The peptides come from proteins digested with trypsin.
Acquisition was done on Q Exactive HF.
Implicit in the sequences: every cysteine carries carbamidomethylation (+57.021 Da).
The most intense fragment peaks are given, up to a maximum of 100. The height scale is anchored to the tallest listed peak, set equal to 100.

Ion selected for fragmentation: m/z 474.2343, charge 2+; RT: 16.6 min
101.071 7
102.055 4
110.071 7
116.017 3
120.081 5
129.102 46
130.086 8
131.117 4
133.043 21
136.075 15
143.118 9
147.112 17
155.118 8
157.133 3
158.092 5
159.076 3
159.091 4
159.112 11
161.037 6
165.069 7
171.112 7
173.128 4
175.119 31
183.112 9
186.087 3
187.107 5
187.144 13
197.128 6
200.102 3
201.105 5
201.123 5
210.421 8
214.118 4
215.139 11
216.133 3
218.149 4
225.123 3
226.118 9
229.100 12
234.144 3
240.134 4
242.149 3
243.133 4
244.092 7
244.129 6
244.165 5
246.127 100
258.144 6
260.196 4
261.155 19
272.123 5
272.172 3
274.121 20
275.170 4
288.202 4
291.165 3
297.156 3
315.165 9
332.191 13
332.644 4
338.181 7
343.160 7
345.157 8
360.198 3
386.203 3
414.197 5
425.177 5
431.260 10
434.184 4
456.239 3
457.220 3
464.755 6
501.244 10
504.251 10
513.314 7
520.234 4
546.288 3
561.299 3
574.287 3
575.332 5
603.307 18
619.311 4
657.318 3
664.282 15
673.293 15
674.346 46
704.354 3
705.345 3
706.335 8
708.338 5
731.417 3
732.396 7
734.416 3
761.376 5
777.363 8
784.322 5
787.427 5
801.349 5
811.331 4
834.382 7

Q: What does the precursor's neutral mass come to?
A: Neutral mass: 946.454 Da; formula: (m/z − 1.00728) × 2.

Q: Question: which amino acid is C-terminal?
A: K (lysine).

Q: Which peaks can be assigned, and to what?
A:
| m/z | ion |
|---|---|
| 147.112 | y1 |
| 261.155 | y2 |
| 332.191 | y3 |
| 431.260 | y4 |
| 216.133 | y4++ |
| 546.288 | y5 |
| 603.307 | y6 |
| 674.346 | y7 |
| 787.427 | y8 |
| 274.121 | b2 |
| 345.157 | b3 |
| 801.349 | b8 |
| 129.102 | y1-H2O |
| 130.086 | y1-NH3 |
| 244.129 | y2-NH3 |
| 315.165 | y3-NH3 |
| 657.318 | y7-NH3 |
| 784.322 | b8-NH3 |
| 133.043 | a1 |
| 246.127 | a2 |
| 242.149 | LAG internal |
| 244.092 | AGD internal |
| 272.123 | GDV internal |
| 343.160 | AGDV internal |

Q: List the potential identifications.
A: CLAGDVANK
Confidence: confident

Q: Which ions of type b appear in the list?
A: b2, b3 and b8.